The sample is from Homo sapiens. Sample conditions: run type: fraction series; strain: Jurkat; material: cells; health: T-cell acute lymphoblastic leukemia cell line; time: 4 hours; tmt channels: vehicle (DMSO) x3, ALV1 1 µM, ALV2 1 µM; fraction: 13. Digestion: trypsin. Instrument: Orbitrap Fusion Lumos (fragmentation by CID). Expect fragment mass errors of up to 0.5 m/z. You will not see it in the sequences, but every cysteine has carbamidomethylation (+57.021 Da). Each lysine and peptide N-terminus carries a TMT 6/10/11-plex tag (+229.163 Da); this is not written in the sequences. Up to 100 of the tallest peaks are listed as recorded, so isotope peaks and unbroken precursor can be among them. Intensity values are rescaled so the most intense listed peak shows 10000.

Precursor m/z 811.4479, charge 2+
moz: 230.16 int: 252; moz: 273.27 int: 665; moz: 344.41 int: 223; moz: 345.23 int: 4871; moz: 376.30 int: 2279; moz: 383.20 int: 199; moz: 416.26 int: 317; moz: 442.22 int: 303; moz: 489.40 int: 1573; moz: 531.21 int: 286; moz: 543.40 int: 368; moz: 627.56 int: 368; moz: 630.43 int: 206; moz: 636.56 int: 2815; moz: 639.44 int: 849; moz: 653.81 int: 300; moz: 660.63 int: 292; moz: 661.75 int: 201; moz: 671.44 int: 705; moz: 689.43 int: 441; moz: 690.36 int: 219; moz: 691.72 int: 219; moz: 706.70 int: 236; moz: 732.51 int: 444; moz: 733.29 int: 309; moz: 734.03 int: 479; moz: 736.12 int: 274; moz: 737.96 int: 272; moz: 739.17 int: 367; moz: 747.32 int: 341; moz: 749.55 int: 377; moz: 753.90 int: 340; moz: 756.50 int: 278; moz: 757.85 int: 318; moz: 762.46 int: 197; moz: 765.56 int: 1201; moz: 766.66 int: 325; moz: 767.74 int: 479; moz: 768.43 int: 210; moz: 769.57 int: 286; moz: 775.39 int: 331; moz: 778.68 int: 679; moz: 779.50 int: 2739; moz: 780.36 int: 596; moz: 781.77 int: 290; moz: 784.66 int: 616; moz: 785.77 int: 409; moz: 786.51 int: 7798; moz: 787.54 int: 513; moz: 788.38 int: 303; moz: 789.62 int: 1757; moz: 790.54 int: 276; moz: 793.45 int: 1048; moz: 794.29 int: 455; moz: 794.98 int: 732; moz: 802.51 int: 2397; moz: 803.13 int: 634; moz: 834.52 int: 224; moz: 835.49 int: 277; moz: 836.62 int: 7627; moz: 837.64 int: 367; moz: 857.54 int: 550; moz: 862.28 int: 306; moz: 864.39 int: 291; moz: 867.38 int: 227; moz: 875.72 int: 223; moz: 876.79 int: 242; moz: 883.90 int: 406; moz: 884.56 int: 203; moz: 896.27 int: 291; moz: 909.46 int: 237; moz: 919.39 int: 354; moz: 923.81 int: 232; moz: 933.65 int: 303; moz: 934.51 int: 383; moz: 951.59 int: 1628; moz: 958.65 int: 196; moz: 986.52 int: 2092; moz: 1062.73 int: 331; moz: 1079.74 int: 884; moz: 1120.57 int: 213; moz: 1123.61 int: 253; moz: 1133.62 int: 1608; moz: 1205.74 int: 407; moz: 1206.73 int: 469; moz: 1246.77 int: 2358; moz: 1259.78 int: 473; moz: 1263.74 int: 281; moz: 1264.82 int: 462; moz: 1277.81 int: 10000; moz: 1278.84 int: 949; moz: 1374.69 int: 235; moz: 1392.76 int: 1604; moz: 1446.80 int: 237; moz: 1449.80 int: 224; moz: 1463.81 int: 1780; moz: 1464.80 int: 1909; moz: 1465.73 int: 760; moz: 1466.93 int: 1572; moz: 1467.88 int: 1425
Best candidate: DPTQDAEFLK
Certainty: 99%
PTMs: only the fixed ones; Molecular formula: C67[13C]8H118N14[15N]2O23; Error: +2.9 ppm; Intensity explained: 61%; Cleavages seen: 8 of 9; Protein: Paraneoplastic antigen-like protein 8A (PNMA8A, Q86V59); Residues: 99-108; Protein's organism: Homo sapiens
Peak labels: 345.23: b1; 376.30: y1; 489.40: y2; 543.40: b3; 636.56: y3; 639.44: y9^2+; 671.44: b4; 765.56: y4; 766.66: y4 iso1; 768.43: b5-H2O; 786.51: b5; 787.54: b5 iso1; 802.51: precursor-H2O^2+; 836.62: y5; 837.64: y5 iso1; 857.54: b6; 933.65: y6-H2O; 951.59: y6; 958.65: a7; 986.52: b7; 1062.73: y7-NH3; 1079.74: y7; 1133.62: b8; 1246.77: b9; 1259.78: y9-H2O; 1277.81: y9; 1278.84: y9 iso1